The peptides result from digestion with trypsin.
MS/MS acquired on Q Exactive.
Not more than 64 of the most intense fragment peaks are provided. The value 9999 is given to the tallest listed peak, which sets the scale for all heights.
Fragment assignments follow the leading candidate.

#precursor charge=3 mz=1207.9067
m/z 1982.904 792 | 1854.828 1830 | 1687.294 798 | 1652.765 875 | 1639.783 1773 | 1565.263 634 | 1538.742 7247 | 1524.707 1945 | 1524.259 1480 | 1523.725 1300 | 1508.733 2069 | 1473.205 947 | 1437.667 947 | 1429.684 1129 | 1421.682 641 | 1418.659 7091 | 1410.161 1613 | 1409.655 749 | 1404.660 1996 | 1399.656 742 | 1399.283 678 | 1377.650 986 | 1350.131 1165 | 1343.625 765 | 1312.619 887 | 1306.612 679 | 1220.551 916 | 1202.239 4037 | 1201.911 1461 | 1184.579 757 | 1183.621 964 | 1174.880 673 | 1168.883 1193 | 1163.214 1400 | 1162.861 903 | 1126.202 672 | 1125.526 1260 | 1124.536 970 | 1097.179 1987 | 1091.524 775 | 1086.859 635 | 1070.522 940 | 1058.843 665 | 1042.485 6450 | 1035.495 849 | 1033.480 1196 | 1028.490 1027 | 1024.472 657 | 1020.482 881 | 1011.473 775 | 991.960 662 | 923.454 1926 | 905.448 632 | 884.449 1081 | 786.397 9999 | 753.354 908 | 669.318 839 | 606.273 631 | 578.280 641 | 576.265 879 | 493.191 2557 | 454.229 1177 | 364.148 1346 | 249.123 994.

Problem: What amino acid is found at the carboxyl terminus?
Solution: Valine, i.e. V.

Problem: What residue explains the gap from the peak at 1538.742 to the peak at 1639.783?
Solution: The gap comes to 101.041. The residue that fits is threonine (T), residue mass 101.048.

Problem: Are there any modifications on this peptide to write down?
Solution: No modification to report.

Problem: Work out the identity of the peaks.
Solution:
576.27 → y6
786.40 → y8
923.45 → y9
1070.52 → y10
1183.62 → y11
1538.74 → y14
1639.78 → y15
884.45 → y16++
1429.68 → y27++
1473.21 → y28++
1508.73 → y29++
1565.26 → y30++
1086.86 → y31+++
1687.29 → y32++
249.12 → b2
364.15 → b3
493.19 → b4
606.27 → b5
1124.54 → b10
1437.67 → b14
1524.71 → b15
1652.77 → b16
1854.83 → b18
1982.90 → b19
991.96 → b19++
1042.49 → b20++
1350.13 → b25++
1418.66 → b26++
1523.73 → b28++
905.45 → y9-H2O
1033.48 → b20-H2O++
1409.66 → b26-H2O++
1410.16 → b26-NH3++
578.28 → a5
1201.91 → parent-H2O+++
1202.24 → parent-NH3+++
454.23 → int. PLGAD
753.35 → int. PEELFH

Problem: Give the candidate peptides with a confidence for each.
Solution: TFDEIASGFRQGGASQSDKTPEELFHPLGADSQV - confident, 99%